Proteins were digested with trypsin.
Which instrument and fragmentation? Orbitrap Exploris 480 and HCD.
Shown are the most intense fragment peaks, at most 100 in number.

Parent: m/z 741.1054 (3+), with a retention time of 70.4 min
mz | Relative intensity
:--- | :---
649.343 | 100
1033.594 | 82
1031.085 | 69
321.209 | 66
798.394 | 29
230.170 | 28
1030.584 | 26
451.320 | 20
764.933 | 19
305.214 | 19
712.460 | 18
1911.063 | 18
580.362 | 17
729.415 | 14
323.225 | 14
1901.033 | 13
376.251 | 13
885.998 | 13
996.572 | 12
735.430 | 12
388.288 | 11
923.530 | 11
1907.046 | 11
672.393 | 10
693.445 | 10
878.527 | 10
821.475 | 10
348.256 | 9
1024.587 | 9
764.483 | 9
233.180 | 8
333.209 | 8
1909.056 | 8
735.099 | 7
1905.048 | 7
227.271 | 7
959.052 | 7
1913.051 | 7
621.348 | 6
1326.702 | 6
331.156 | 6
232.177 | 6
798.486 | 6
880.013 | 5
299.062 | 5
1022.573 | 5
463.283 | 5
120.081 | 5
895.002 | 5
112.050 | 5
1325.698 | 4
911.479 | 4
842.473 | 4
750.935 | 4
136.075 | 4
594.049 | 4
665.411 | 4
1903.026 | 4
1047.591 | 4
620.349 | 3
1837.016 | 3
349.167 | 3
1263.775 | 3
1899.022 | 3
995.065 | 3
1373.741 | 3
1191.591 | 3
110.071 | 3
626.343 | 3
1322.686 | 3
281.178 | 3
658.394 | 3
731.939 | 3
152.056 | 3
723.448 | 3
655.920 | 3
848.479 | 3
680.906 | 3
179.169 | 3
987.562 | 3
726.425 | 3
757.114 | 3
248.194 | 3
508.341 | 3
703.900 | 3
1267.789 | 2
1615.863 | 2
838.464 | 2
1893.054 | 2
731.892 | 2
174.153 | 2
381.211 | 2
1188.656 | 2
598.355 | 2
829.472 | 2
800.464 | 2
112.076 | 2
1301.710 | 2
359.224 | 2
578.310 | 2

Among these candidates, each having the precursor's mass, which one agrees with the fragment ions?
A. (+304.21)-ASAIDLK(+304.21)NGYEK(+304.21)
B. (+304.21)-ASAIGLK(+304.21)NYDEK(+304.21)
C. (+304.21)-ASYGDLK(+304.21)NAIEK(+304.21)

Option C: (+304.21)-ASYGDLK(+304.21)NAIEK(+304.21). The counts of b and y ions that match are 8 for A, 8 for B and 20 for C.

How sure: 99%
Explained peaks:
136.075	immonium Y
305.214	intact tag
348.256	a1
376.251	b1
451.320	y1
463.283	b2
580.362	y2
598.355	a3
626.343	b3
655.920	y6^2
672.393	b7^2
693.445	y3
712.460	y7^2
729.415	b8^2
735.099	parent-H2O^3
735.430	parent-NH3^3
764.483	y4
764.933	b9^2
798.394	b5
798.486	y9^2
821.475	b10^2
878.527	y5
880.013	y10^2
885.998	b11^2
911.479	b6
923.530	y11^2